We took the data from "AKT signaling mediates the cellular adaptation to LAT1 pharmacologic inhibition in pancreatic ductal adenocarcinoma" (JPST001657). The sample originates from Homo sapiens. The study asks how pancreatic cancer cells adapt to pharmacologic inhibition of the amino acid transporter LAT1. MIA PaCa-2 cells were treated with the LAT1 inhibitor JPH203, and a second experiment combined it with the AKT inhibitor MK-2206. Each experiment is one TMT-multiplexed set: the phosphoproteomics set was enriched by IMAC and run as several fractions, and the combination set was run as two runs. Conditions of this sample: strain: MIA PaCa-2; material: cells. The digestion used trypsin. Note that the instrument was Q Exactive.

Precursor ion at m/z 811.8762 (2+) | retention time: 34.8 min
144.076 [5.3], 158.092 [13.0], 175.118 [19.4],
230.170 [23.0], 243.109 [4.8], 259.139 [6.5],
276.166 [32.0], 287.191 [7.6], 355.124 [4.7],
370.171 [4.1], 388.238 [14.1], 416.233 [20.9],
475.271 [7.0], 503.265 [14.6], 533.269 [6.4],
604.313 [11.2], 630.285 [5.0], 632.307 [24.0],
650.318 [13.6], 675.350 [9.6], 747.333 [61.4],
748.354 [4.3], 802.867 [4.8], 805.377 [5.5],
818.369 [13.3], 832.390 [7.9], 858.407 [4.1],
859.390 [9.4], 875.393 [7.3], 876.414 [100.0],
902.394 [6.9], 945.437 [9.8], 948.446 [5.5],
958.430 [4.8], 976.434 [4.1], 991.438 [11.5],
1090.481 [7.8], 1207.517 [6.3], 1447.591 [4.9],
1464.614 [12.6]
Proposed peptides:
- (tmt)-GESEN(deam)AGTNQETR (99%)
Elemental formula: C60[13C]4H104N19[15N]O29
Error: -0.3 ppm
Matched intensity: 85%
Bonds covered: 11 of 12
Protein match: Serine/arginine-rich splicing factor 4 (SRSF4, Q08170)
Location: 429-441
Assignments: {"y1": 175.12, "y2": 276.17, "y4": 533.27, "y6": 748.35, "y7": 805.38, "y8": 876.41, "y9": 991.44, "y11": 1207.52, "b1": 287.19, "b2": 416.23, "b3": 503.27, "b4": 632.31, "b5": 747.33, "b6": 818.37, "b7": 875.39, "b8": 976.43, "b9": 1090.48, "y1-NH3": 158.09, "y2-NH3": 259.14, "y5-NH3": 630.29, "y8-H2O": 858.41, "y8-NH3": 859.39, "b8-H2O": 958.43, "a2": 388.24, "a3": 475.27, "a4": 604.31, "a8": 948.45, "precursor-H2O^2+": 802.87, "int. NQ": 243.11, "whole tag": 230.17}